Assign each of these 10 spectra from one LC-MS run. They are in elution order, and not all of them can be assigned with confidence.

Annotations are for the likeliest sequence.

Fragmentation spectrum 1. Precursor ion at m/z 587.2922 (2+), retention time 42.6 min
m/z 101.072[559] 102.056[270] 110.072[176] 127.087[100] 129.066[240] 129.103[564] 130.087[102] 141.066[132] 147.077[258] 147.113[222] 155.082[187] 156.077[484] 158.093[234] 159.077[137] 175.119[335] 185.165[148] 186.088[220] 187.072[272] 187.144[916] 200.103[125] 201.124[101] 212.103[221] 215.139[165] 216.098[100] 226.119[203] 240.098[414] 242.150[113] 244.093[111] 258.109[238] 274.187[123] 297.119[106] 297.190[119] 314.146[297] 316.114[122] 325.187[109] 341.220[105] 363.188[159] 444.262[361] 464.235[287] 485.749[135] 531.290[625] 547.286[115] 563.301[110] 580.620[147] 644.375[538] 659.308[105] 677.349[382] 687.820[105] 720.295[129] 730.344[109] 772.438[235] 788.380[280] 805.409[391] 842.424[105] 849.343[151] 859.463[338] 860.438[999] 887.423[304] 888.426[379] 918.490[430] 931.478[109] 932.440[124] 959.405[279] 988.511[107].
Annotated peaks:
147.11 → y1 +K
860.44 → y8
186.09 → b2 +NA
314.15 → b3 +Q
129.10 → y1-H2O
130.09 → y1-NH3
842.42 → y8-H2O
485.75 → y9-H2O^2+
297.12 → b3-NH3
158.09 → a2
101.07 → immonium Q
102.06 → immonium E
Potential peptides:
- NAQPSAEELSK (50%)
- anything else (50%)

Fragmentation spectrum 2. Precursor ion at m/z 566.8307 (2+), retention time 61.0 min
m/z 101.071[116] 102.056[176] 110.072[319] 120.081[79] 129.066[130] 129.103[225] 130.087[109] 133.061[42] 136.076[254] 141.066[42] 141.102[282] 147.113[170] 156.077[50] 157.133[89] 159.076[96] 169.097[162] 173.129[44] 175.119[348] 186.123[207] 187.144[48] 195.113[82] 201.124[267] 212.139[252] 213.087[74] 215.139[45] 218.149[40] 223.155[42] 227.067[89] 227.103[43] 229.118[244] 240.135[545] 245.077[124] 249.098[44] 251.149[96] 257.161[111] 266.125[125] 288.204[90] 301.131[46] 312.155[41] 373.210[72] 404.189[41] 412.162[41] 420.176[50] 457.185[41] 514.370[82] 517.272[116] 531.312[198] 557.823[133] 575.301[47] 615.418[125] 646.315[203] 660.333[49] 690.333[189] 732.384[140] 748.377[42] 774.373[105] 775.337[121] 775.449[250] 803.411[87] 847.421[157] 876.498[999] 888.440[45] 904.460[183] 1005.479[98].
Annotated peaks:
175.12 → y1 +R
288.20 → y2 +L
514.37 → y4 +II
615.42 → y5 +T
775.45 → y6 +C[Carbamidomethyl]
876.50 → y7 +T
531.31 → y8^2+ +K[Carbamidomethyl]
257.16 → b2 +AK[Carbamidomethyl]
240.14 → b2-NH3
557.82 → prec-H2O^2+
Potential peptides:
- AK[Carbamidomethyl]TC[Carbamidomethyl]TIILR (70%)
- anything else (30%)

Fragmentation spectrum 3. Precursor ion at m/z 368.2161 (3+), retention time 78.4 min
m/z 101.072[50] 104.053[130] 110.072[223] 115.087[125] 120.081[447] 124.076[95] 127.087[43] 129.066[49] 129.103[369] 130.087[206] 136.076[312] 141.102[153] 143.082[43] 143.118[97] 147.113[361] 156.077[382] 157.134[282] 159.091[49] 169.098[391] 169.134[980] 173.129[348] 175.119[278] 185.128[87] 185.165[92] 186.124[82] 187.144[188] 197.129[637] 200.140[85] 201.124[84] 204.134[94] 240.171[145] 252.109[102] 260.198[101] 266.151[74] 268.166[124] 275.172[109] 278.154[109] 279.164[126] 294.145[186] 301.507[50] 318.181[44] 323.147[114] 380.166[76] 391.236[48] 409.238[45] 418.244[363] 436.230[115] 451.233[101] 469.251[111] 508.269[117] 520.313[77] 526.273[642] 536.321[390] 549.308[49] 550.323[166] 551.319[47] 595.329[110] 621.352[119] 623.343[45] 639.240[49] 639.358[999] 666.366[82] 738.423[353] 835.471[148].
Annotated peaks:
147.11 → y1 +K
204.13 → y2 +G
275.17 → y3 +A
469.25 → y5 +GH
526.27 → y6 +G
639.36 → y7 +I
738.42 → y8 +V
835.47 → y9 +P
418.24 → y9^2+
279.16 → y9^3+
169.10 → b2 +VS[Dehydrated]
268.17 → b3 +V
129.10 → y1-H2O
130.09 → y1-NH3
186.12 → y2-H2O
141.10 → a2
240.17 → a3
252.11 → internal GGH
266.15 → internal S[Dehydrated]VP
323.15 → internal GGHA
110.07 → immonium H
Potential peptides:
- VS[Dehydrated]VPVIGGHAGK (85%)
- anything else (15%)
Residues the ladder does not order: V1-S2, G8-H9

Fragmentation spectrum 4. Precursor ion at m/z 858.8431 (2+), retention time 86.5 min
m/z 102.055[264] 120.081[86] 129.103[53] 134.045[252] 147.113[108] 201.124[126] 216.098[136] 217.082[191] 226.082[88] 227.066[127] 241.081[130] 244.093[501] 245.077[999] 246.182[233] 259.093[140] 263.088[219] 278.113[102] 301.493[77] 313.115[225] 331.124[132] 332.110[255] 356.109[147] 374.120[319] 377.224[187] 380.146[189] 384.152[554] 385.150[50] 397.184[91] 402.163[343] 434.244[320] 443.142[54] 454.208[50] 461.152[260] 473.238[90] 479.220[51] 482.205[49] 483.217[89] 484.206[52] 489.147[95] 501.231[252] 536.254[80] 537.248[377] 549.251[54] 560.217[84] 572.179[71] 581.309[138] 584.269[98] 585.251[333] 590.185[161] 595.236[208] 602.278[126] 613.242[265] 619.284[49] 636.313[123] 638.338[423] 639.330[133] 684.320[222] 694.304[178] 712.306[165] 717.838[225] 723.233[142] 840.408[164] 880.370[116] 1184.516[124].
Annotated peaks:
134.05 → y1 +D
263.09 → y2 +E
723.23 → y6
244.09 → b2 +NE
331.12 → b3 +S
402.16 → b4 +A
501.23 → b5 +V
602.28 → b6 +T
880.37 → b8 +YD
245.08 → y2-H2O
374.12 → y3-H2O
489.15 → y4-H2O
226.08 → b2-H2O
227.07 → b2-NH3
313.12 → b3-H2O
384.15 → b4-H2O
483.22 → b5-H2O
484.21 → b5-NH3
584.27 → b6-H2O
585.25 → b6-NH3
216.10 → a2
473.24 → a5
201.12 → internal VT
217.08 → internal ES
241.08 → internal EE-H2O
259.09 → internal EE
332.11 → internal SED
380.15 → internal TYD
461.15 → internal SEDE
102.06 → immonium E
Potential peptides:
- NESAVTYDISEDEED as its M+1 isotope (99%)
From protein: choline-phosphate cytidylyltransferase (PCYT1A, A0A8V0YIW5)
Residues the ladder does not order: N1-E2, Y7-D8, S10-E13

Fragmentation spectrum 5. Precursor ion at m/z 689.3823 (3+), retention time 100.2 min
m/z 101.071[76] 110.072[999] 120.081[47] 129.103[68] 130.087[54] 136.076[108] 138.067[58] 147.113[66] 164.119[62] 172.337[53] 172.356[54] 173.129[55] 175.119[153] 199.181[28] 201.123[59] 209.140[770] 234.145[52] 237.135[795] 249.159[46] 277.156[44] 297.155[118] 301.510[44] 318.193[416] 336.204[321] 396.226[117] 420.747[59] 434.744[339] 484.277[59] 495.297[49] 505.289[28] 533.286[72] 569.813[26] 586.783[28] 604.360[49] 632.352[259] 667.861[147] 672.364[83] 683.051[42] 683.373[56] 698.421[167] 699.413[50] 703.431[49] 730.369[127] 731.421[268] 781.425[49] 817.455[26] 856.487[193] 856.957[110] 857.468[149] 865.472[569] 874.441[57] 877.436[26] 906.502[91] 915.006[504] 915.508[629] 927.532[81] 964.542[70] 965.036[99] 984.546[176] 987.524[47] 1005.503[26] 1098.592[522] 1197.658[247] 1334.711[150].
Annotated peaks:
175.12 → y1 +R
698.42 → y6
856.49 → y8 +GT
927.53 → y9 +A
984.55 → y10 +G
1098.59 → y11 +N
1197.66 → y12 +V
1334.71 → y13 +H
667.86 → y13^2+
781.43 → y15^2+ +QV
865.47 → y17^2+ +PA
915.01 → y18^2+ +V
964.54 → y19^2+ +V
237.14 → b2 +HV
336.20 → b3 +V
632.35 → b6 +PAQ
731.42 → b7 +V
434.74 → b8^2+ +H
484.28 → b9^2+ +V
569.81 → b11^2+ +NG
856.96 → y17-NH3^2+
318.19 → b3-H2O
209.14 → a2
604.36 → a6
703.43 → a7
683.05 → prec-H2O^3+
683.37 → prec-NH3^3+
297.16 → internal PAQ
396.23 → internal VPAQ
533.29 → internal PAQVH
101.07 → immonium Q
110.07 → immonium H
915.51 → y18^2+ iso1
965.04 → y19^2+ iso1
Potential peptides:
- HVVPAQVHVNGAGTPLLAER as its M+1 isotope (99%)
Residues the ladder does not order: P4-A5, G13-T14, P15-E19

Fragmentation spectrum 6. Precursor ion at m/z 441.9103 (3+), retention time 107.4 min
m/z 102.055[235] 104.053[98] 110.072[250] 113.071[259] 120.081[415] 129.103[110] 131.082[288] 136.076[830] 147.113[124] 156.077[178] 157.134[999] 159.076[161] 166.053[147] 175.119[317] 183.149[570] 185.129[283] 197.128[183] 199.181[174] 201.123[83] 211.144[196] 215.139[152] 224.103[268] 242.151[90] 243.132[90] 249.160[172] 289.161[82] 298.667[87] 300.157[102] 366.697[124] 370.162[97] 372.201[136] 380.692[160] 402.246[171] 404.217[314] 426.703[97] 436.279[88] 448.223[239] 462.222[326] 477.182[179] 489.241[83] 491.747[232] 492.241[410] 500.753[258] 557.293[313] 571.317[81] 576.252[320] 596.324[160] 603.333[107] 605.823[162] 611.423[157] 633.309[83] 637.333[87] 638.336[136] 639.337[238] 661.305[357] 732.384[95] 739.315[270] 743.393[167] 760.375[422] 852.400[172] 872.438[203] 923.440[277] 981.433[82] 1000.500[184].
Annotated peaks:
175.12 → y1 +R
289.16 → y2 +N
402.25 → y3 +L
596.32 → y4 +H[Carbamidomethyl]
298.67 → y4^2+
743.39 → y5 +F
372.20 → y5^2+
872.44 → y6 +E
1000.50 → y7 +Q
500.75 → y7^2+
557.29 → y8^2+ +I
605.82 → y9^2+ +P
404.22 → y9^3+
211.14 → b2 +LP
491.75 → y7-H2O^2+
492.24 → y7-NH3^2+
183.15 → a2
102.06 → immonium E
110.07 → immonium H
120.08 → immonium F
Potential peptides:
- LPIQEFH[Carbamidomethyl]LNR (90%)
From protein: Flap endonuclease 1 (FEN1, Q5ZLN4)
Residues the ladder does not order: none

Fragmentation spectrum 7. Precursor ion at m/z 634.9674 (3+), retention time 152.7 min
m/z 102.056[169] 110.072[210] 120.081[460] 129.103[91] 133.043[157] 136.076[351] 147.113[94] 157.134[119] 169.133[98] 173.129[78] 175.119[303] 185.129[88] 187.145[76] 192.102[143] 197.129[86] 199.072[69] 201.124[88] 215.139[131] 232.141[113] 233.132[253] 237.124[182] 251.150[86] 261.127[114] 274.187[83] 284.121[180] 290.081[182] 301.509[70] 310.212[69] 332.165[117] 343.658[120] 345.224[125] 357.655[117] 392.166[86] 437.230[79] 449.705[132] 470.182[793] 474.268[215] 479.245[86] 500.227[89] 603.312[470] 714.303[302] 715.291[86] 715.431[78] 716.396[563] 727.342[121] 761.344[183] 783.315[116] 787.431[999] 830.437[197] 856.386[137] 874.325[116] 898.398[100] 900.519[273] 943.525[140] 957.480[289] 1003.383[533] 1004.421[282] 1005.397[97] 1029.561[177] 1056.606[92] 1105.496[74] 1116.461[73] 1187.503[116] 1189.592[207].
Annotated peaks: -
Potential peptides: unassigned

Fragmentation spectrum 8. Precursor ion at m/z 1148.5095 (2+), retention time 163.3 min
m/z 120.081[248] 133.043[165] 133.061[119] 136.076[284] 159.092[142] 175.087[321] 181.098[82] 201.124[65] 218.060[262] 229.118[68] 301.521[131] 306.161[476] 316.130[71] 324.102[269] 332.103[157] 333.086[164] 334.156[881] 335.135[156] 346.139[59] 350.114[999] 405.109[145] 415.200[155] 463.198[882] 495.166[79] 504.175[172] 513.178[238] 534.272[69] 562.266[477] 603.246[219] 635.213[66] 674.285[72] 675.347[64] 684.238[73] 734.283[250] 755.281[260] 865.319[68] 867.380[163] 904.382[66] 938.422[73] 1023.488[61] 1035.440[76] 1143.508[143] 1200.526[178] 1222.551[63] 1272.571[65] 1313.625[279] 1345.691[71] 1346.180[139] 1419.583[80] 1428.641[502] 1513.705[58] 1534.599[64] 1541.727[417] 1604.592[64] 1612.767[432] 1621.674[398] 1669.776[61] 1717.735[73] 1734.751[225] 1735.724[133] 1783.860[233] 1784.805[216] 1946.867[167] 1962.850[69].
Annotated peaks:
133.06 → y1 +N
350.11 → y3 +C[Carbamidomethyl]G
513.18 → y4 +Y
684.24 → y6 +GN
755.28 → y7 +A
1419.58 → y13
1534.60 → y14 +D
1621.67 → y15 +S
1734.75 → y16 +I
1962.85 → y18 +EV
334.16 → b2 +FW
463.20 → b3 +E
562.27 → b4 +V
675.35 → b5 +I
1143.51 → b9
1200.53 → b10 +G
1313.63 → b11 +I
1428.64 → b12 +D
1541.73 → b13 +I
1612.77 → b14 +A
1669.78 → b15 +G
1783.86 → b16 +N
1946.87 → b17 +Y
332.10 → y3-H2O
333.09 → y3-NH3
495.17 → y4-H2O
1717.74 → y16-NH3
306.16 → a2
534.27 → a4
201.12 → internal IS
218.06 → internal C[Carbamidomethyl]G
229.12 → internal EV
316.13 → internal WE
324.10 → internal YC[Carbamidomethyl]
335.14 → internal GNY
415.20 → internal WEV
120.08 → immonium F
133.04 → immonium C(cam)
136.08 → immonium Y
159.09 → immonium W
Potential peptides:
- FWEVISDEHGIDIAGNYC[Carbamidomethyl]GN (90%)
Residues the ladder does not order: F1-W2, E8-H9, C18-G19

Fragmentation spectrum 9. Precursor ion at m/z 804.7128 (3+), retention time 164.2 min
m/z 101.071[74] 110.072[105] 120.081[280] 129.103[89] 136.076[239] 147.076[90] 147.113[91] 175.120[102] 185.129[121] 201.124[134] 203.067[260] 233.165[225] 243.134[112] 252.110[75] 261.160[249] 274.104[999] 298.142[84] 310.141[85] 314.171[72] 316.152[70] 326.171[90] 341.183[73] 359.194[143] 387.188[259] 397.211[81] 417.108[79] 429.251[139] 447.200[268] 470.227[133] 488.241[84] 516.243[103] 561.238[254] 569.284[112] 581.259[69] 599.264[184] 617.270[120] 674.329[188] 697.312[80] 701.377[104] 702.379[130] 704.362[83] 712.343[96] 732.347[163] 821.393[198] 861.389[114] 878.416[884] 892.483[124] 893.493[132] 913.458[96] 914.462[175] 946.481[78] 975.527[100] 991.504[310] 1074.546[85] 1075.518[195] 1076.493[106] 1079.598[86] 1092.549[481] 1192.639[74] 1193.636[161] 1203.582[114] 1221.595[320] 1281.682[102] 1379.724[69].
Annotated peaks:
147.11 → y1 +K
488.24 → y9^2+
1074.55 → y10 +V
1203.58 → y11 +E
674.33 → y13^2+ +SG
203.07 → b2 +SD
274.10 → b3 +A
387.19 → b4 +I
129.10 → y1-H2O
359.19 → a4
314.17 → internal DVV
110.07 → immonium H
Potential peptides:
- SDAINDPHKSSGEVNAENDVVSK (85%)
- anything else (15%)
Residues the ladder does not order: S1-D2, N5-S10, S11-G12, N15-S22

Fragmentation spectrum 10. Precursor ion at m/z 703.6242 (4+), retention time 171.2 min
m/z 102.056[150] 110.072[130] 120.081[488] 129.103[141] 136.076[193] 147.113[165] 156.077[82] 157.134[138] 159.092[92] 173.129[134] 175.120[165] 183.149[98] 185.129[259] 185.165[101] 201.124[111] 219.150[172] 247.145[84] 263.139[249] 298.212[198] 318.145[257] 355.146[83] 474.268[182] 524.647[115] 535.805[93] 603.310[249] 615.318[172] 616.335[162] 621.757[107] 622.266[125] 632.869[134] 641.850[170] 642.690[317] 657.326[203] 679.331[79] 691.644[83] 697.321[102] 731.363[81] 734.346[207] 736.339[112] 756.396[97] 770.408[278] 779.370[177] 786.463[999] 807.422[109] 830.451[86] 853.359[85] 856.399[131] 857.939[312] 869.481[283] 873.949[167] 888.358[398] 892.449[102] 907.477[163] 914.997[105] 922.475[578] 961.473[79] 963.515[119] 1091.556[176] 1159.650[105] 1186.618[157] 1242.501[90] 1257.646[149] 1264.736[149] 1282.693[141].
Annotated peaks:
175.12 → y1 +R
1282.69 → y10
641.85 → y10^2+
873.95 → y14^2+
922.48 → y15^2+ +P
615.32 → y15^3+
657.33 → b6
770.41 → b7 +I
869.48 → b8 +V
183.15 → a2
102.06 → immonium E
110.07 → immonium H
120.08 → immonium F
136.08 → immonium Y
Potential peptides:
- LPPGEYIVVPSTFEPHK[Carbamidomethyl]EADFILR (20%)
- LPPGEYIVVPSTFEPH[Carbamidomethyl]KEADFILR (10%)
- anything else (70%)
The site of the modification is ambiguous.

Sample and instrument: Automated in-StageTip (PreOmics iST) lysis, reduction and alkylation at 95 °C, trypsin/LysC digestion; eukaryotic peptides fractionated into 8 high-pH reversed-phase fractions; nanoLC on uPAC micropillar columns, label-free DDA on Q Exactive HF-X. Conditions of this sample: organism: Gallus gallus; fraction: high-pH fraction 7. Proteins were digested with trypsin. Method used for fragmentation: HCD.